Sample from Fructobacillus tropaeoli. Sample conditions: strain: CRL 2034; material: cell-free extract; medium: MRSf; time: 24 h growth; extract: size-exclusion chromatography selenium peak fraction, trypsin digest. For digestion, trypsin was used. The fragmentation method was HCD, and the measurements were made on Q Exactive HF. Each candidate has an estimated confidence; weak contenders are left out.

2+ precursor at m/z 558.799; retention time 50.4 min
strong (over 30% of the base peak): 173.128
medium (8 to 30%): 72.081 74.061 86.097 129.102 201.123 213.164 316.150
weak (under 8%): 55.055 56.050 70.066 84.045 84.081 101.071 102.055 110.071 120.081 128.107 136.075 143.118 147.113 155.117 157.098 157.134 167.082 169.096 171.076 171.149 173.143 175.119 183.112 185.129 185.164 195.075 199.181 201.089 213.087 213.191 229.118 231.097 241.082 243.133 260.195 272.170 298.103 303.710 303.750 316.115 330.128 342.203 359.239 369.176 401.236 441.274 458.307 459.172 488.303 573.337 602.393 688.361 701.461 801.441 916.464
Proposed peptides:
- TVDIDDVLAR (confidence 99%)
Elemental formula: C47H81N13O18
Calculated mass: 1115.5823 Da
Matched intensity: 66%
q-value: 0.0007
Cleavage: one end was not made by the enzyme
Order not shown by the fragments: T1-V2, L8-A9
Fragment annotation: y1+ = 175.12 | y3+ = 359.24 | y4+ = 458.31 | y5+ = 573.34 | y6+ = 688.36 | y7+ = 801.44 | y8+ = 916.46 | b2+ = 201.12 | b3+ = 316.15 | y4-NH3+ = 441.27 | b2-H2O+ = 183.11 | a1+ = 74.06 | a2+ = 173.13 | int LA-CO = 157.13 | int LA = 185.13 | int DI = 229.12 | int DDV = 330.13 | int DIDD = 459.17 | imm V = 72.08 | imm L/I = 86.10